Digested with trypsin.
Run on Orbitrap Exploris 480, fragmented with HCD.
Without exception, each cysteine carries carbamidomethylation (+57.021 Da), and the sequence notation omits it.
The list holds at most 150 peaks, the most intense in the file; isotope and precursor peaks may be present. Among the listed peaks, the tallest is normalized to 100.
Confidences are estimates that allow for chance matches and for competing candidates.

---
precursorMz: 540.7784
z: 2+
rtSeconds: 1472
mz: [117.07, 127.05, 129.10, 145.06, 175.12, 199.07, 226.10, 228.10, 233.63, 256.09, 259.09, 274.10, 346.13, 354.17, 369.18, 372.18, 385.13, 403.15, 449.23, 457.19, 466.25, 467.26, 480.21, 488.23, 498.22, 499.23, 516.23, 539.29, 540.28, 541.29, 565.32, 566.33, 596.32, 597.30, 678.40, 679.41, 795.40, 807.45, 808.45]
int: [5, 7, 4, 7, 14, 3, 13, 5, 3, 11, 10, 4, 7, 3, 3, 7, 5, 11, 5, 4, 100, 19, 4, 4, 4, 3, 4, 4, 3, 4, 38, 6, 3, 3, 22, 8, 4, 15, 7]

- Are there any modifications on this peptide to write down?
  No, nothing to report.

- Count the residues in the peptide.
  10 amino acid residues.

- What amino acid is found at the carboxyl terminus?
  Arginine, written R.

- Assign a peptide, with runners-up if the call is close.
  GSEELVPGHR (prob. 0.99)

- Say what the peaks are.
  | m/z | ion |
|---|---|
| 117.07 | a2 |
| 127.05 | b2-H2O |
| 145.06 | b2 |
| 175.12 | y1 |
| 256.09 | b3-H2O |
| 259.09 | internal EE |
| 274.10 | b3 |
| 346.13 | internal SEE |
| 354.17 | internal EEL-H2O |
| 372.18 | internal EEL |
| 385.13 | b4-H2O |
| 403.15 | b4 |
| 449.23 | y4-NH3 |
| 466.25 | y4 |
| 467.26 | y4 isotope |
| 488.23 | a5 |
| 498.22 | b5-H2O |
| 516.23 | b5 |
| 565.32 | y5 |
| 566.33 | y5 isotope |
| 597.30 | b6-H2O |
| 678.40 | y6 |
| 679.41 | y6 isotope |
| 807.45 | y7 |
| 808.45 | y7 isotope |